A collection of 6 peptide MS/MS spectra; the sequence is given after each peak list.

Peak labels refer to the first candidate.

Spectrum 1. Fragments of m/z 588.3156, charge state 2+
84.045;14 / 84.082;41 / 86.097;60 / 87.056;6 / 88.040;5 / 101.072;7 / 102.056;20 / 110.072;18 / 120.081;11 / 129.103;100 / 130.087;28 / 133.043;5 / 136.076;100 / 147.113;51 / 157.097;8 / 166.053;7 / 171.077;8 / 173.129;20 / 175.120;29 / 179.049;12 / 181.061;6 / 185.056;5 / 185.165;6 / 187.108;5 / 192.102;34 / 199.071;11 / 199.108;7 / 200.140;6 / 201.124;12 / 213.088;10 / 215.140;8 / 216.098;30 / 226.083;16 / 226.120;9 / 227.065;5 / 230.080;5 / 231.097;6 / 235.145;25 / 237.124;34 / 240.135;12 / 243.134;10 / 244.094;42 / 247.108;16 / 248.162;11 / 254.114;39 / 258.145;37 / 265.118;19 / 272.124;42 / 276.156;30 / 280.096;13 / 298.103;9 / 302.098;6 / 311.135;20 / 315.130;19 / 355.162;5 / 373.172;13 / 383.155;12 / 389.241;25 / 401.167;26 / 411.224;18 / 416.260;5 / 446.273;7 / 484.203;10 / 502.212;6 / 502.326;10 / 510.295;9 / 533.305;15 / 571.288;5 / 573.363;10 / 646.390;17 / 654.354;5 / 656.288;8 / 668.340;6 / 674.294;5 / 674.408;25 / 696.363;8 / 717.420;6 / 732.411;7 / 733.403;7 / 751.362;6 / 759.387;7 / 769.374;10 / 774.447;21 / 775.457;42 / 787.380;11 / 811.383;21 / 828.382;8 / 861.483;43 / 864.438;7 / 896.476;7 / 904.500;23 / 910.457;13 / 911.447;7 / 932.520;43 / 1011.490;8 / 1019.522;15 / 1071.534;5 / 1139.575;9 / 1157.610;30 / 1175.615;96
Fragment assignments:
* 147.113 = y1 +K
* 276.156 = y2 +E
* 389.241 = y3 +L
* 502.326 = y4 +L
* 573.363 = y5 +A
* 674.408 = y6 +T
* 775.457 = y7 +T
* 904.500 = y8 +E
* 1019.522 = y9 +D
* 157.097 = b1 +[+27.9949]-K
* 272.124 = b2 +D
* 401.167 = b3 +E
* 502.212 = b4 +T
* 674.294 = b6 +TA
* 787.380 = b7 +L
* 130.087 = y1-17
* 258.145 = y2-18
* 254.114 = b2-18
* 383.155 = b3-18
* 484.203 = b4-18
* 656.288 = b6-18
* 769.374 = b7-18
* 1011.490 = b9-18
* 129.103 = a1
* 373.172 = a3
* 759.387 = a7
* 1175.615 = prec
* 84.045 = imm E-18
* 84.082 = imm K-17
* 86.097 = imm L/I
* 88.040 = imm D
* 102.056 = imm E
Possible peptides:
1. [+27.9949]-KDETTALLEK [high, 90%]
Modified residues: formylation on the N-terminus
Formula: C50H86N12O20
Share of listed intensity explained: 46%
Protein match: Elongation factor 2 (SMACR_00852, A0A8S9A7J5)

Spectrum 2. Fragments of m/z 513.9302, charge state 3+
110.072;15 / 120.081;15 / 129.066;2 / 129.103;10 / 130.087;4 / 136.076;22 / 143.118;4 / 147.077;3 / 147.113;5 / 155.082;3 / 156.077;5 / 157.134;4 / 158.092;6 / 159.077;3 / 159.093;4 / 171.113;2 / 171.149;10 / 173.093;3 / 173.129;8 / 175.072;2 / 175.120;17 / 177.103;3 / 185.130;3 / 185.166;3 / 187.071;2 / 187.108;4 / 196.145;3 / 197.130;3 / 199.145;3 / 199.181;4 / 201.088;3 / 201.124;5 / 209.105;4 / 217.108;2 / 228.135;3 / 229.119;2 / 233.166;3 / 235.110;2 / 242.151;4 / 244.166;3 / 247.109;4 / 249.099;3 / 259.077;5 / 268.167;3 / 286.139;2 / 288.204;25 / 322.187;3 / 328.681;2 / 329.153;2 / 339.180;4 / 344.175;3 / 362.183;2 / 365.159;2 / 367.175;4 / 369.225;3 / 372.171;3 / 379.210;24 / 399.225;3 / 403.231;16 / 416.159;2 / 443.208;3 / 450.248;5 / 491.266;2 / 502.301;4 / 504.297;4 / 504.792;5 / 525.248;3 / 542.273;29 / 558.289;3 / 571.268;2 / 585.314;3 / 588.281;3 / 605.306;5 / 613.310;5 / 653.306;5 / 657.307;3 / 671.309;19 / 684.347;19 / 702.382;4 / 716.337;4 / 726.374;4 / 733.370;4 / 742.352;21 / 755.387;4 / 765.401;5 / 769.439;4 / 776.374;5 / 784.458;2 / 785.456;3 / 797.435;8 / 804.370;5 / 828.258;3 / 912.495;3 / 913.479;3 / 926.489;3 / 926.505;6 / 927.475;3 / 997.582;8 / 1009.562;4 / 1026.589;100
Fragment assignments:
* 175.120 = y1 +R
* 322.187 = y2 +F
* 542.273 = y4 +YG
* 671.309 = y5 +E
* 742.352 = y6 +A
* 242.151 = b2 +LQ
* 379.210 = b3 +H
* 450.248 = b4 +A
* 613.310 = b5 +Y
* 684.347 = b6 +A
* 797.435 = b7 +L
* 399.225 = b7^2+
* 158.092 = y1-17
* 525.248 = y4-17
* 653.306 = y5-18
* 362.183 = b3-17
* 585.314 = a5
* 769.439 = a7
* 372.171 = int(HAY)
* 443.208 = int(HAYA)
* 110.072 = imm H
* 120.081 = imm F
* 136.076 = imm Y
Possible peptides:
1. LQHAYALAEYGFR isolated at M+1 [very high, 99%]
Modified residues: none
Formula: C72H103N19O19
Share of listed intensity explained: 37%
Protein match: Protein transport protein sec16 (SMACR_02664, A0A8S9A4I7)

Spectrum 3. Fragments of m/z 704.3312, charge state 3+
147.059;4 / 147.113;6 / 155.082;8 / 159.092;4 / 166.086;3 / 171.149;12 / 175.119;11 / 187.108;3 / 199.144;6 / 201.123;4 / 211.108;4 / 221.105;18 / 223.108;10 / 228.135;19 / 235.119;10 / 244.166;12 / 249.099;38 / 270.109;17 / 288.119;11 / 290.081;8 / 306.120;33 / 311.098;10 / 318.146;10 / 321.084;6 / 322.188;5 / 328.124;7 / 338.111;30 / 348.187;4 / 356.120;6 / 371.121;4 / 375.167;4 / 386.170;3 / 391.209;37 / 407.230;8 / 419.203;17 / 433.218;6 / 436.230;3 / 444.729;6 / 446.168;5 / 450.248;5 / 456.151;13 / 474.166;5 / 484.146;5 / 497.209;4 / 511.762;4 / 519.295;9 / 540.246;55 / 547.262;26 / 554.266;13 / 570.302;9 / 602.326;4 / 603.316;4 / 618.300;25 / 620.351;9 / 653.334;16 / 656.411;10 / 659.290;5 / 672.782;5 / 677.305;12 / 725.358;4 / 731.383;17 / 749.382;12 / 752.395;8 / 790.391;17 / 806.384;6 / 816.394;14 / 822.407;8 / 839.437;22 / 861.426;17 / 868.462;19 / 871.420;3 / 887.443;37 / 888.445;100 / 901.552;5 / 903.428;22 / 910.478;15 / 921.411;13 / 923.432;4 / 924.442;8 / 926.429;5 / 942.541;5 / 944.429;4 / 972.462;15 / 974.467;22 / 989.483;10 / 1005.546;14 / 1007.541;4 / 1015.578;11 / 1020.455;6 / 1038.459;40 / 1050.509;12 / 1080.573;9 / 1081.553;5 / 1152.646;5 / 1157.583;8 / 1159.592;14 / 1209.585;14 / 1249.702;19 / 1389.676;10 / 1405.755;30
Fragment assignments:
* 147.113 = y1 +K
* 244.166 = y2 +P
* 407.230 = y3 +Y
* 554.266 = y4 +M[+15.9949]
* 653.334 = y5 +V
* 816.394 = y6 +Y
* 903.428 = y7 +S
* 974.467 = y8 +A
* 519.295 = b5
* 749.382 = b7 +TE
* 923.432 = b8 +C[+71.0371]
* 1038.459 = b9 +D
* 752.395 = y6-64
* 839.437 = y7-64
* 602.326 = b6-18
* 603.316 = b6-17
* 1020.455 = b9-18
Possible peptides:
1. KFGSVTEC[+71.0371]DVASYVM[+15.9949]YPK [high, 90%]
Modified residues: propionamide on C8 and oxidation on M15
Formula: C94H143N21O30S2
Share of listed intensity explained: 18%
Protein match: Pyruvate carboxylase (SMACR_05967, A0A8S8ZUM7)

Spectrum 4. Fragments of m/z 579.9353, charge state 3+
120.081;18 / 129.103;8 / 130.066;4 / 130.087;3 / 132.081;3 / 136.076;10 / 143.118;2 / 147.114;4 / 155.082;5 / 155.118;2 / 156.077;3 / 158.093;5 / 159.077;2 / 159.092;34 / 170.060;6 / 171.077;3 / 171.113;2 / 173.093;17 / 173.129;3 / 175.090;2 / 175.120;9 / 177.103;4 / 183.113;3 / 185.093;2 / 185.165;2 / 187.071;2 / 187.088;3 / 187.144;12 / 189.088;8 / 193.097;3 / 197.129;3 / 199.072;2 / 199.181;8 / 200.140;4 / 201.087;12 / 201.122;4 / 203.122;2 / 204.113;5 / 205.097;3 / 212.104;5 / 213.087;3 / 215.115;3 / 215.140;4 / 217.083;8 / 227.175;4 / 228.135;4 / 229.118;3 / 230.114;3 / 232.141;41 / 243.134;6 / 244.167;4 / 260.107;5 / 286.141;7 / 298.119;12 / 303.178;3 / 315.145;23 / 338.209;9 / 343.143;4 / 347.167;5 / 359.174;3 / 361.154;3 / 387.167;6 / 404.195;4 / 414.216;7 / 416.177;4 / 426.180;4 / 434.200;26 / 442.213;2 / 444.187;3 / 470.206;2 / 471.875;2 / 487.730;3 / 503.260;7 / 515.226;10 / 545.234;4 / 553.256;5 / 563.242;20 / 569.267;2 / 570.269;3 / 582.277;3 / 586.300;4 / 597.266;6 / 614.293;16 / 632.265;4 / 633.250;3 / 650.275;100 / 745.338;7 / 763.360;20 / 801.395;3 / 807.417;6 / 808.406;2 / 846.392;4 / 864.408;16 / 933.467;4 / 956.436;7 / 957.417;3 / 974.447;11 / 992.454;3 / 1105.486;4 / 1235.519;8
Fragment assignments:
* 175.120 = y1 +R
* 232.141 = y2 +G
* 347.167 = y3 +D
* 434.200 = y4 +S
* 563.242 = y5 +E
* 650.275 = y6 +S
* 763.360 = y7 +L
* 864.408 = y8 +T
* 201.087 = b2 +AE
* 387.167 = b3 +W
* 515.226 = b4 +Q
* 614.293 = b5 +V
* 745.338 = b6 +M
* 974.447 = b8 +QT
* 158.093 = y1-17
* 215.115 = y2-17
* 545.234 = y5-18
* 632.265 = y6-18
* 633.250 = y6-17
* 846.392 = y8-18
* 487.730 = y9-18^2+
* 1105.486 = y10-18
* 553.256 = y10-18^2+
* 597.266 = b5-17
* 956.436 = b8-18
* 957.417 = b8-17
* 173.093 = a2
* 359.174 = a3
* 586.300 = a5
* 173.129 = int(LS-28)
* 183.113 = int(LS-18)
* 187.144 = int(TL-28)
* 189.088 = int(SE-28)
* 197.129 = int(TL-18)
* 199.072 = int(SE-18)
* 200.140 = int(QV-28)
* 201.122 = int(LS)
* 212.104 = int(QT-18)
* 215.140 = int(TL)
* 217.083 = int(SE)
* 228.135 = int(QV)
* 230.114 = int(QT)
* 260.107 = int(MQ)
* 315.145 = int(WQ)
* 343.143 = int(MQT-18)
* 361.154 = int(MQT)
* 414.216 = int(WQV)
* 426.180 = int(EWQ-18)
* 444.187 = int(EWQ)
* 159.092 = imm W
Possible peptides:
1. AEWQVMQTLSESDGR isolated at M+1 [very high, 99%]
Modified residues: none
Formula: C72H113N21O27S
Share of listed intensity explained: 71%
Protein match: Protein transport protein SEC31 (SMACR_06728, A0A8S8ZL78)

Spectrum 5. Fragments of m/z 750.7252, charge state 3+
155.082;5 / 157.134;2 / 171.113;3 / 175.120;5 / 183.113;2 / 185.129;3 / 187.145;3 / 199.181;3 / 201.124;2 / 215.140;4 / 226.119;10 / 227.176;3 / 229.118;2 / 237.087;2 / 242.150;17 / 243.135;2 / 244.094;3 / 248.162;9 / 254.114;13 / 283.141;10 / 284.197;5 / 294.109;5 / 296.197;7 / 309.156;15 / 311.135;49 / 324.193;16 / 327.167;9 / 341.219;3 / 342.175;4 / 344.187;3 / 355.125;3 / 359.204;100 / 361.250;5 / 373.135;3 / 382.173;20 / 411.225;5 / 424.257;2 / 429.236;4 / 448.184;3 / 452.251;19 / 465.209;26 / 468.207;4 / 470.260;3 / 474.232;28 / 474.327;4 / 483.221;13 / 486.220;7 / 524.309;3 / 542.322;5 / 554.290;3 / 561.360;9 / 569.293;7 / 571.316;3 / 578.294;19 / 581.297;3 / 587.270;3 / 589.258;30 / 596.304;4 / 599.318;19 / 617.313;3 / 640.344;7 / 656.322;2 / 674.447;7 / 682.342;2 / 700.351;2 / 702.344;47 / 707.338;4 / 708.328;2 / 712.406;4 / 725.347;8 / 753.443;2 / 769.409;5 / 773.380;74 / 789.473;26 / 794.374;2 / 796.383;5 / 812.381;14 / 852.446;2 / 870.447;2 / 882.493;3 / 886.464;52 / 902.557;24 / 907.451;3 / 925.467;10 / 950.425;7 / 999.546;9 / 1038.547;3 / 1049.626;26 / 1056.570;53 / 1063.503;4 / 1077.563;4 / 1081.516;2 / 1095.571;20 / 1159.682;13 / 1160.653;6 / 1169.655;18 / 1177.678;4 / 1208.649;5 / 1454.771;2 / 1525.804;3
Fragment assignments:
* 175.120 = y1 +R
* 359.204 = y3 +PS
* 474.232 = y4 +D
* 589.258 = y5 +D
* 702.344 = y6 +L
* 773.380 = y7 +A
* 886.464 = y8 +L
* 999.546 = y9 +I
* 1056.570 = y10 +G
* 1169.655 = y11 +L
* 254.114 = b2 +[+27.9949]-QP
* 311.135 = b3 +G
* 382.173 = b4 +A
* 483.221 = b5 +T
* 596.304 = b6 +L
* 725.347 = b7 +E
* 796.383 = b8 +A
* 1081.516 = b11 +GDI
* 342.175 = y3-17
* 237.087 = b2-17
* 294.109 = b3-17
* 465.209 = b5-18
* 578.294 = b6-18
* 707.338 = b7-18
* 708.328 = b7-17
* 950.425 = b10-18
* 1063.503 = b11-18
* 226.119 = a2
* 283.141 = a3
* 155.082 = int(PG)
* 157.134 = int(LA-28)
* 171.113 = int(LG)
* 185.129 = int(LA)
* 187.145 = int(TL-28)
* 199.181 = int(IL-28)
* 201.124 = int(DI-28)
* 215.140 = int(TL)
* 227.176 = int(IL)
* 229.118 = int(DI)
* 243.135 = int(LE)
* 244.094 = int(AGD)
* 284.197 = int(ILG)
* 327.167 = int(PGAT)
* 373.135 = int(EAGD)
* 569.293 = int(PGATLE)
Possible peptides:
1. [+27.9949]-QPGATLEAGDILGILALDDPSR [high, 90%]
Modified residues: formylation on the N-terminus
Formula: C97H160N26O35
Share of listed intensity explained: 64%
Protein match: Biotin carboxylase (SMACR_09567, A0A8S8ZG96)

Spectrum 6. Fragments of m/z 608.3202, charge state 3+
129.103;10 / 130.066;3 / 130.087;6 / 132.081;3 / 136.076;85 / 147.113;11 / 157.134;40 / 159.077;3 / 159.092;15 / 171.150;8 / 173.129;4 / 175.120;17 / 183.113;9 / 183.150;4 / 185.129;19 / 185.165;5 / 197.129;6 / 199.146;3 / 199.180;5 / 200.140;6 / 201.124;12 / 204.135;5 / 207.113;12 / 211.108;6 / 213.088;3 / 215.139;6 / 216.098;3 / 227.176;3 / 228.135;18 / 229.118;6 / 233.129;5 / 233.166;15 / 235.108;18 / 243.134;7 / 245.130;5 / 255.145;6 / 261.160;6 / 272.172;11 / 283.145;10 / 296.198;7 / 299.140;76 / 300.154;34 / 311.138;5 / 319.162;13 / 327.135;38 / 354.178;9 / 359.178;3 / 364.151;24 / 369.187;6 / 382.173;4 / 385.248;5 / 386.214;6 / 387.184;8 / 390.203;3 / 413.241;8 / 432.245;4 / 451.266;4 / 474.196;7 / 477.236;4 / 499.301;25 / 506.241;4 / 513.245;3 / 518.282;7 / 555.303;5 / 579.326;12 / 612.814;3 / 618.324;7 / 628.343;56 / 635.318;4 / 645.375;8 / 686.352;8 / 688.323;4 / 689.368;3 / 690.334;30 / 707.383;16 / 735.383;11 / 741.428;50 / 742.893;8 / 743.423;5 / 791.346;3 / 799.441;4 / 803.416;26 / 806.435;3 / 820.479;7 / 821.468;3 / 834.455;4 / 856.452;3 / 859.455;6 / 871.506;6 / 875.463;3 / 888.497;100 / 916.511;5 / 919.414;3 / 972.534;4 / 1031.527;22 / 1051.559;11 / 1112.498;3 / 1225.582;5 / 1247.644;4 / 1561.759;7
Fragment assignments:
* 175.120 = y1 +R
* 451.266 = y3 +YI
* 579.326 = y4 +Q
* 707.383 = y5 +Q
* 820.479 = y6 +I
* 1247.644 = y10
* 875.463 = y14^2+
* 185.129 = b2 +AL
* 791.346 = b7
* 916.511 = y7-17
* 1225.582 = b11-17
* 157.134 = a2
* 136.076 = imm Y
Possible peptides:
1. ALEPYC[+57.0215]GPIIQQYIR isolated at M+2 [high, 90%]
Modified residues: carbamidomethylation on C6
Formula: C83H129N21O23S
Share of listed intensity explained: 18%
Protein match: Importin N-terminal domain-containing protein (SMACR_02551, A0A8S8ZGY0)

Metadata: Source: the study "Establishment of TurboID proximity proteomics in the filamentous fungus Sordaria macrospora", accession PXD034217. Origin (species): Sordaria macrospora. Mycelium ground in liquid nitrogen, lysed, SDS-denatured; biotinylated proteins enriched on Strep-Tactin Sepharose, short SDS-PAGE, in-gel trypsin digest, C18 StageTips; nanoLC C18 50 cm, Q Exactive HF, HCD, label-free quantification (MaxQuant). The peptides come from proteins digested with trypsin. The experiment used Q Exactive HF as its mass spectrometer. The software merged each recognised isotope cluster into one peak at charge 1.